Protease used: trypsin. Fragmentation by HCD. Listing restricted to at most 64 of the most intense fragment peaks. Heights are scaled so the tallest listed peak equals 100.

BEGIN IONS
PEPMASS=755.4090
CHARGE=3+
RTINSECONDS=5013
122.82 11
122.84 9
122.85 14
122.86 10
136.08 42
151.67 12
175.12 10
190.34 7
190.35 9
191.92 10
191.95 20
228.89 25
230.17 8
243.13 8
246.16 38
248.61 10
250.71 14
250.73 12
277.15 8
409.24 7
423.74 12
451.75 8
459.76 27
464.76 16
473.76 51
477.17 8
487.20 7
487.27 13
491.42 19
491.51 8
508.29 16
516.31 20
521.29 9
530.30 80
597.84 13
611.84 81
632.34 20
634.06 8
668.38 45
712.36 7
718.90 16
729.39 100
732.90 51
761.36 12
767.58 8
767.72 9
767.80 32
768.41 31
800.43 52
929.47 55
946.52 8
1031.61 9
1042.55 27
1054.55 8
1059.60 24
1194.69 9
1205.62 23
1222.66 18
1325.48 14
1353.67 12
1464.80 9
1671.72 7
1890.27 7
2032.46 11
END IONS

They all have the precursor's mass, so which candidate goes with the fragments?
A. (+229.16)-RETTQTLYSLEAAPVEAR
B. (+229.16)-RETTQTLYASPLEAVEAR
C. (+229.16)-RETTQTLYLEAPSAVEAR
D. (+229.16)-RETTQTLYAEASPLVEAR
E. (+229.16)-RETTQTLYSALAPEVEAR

Which one? C, (+229.16)-RETTQTLYLEAPSAVEAR.

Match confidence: firm, 99%
Ions assigned: 136.08 immonium Y, 175.12 y1, 230.17 tag ion, 243.13 int(LE), 246.16 y2, 277.15 int(LY), 464.76 b6-H2O²⁺, 473.76 b6²⁺, 521.29 b7-H2O²⁺, 530.30 b7²⁺, 611.84 b8²⁺, 632.34 y6, 668.38 b9²⁺, 712.36 y7-NH3, 729.39 y7, 732.90 b10²⁺, 768.41 b11²⁺, 800.43 y8, 929.47 y9, 946.52 b6, 1031.61 a7, 1042.55 y10, 1059.60 b7, 1205.62 y11, 1222.66 b8, 1464.80 b10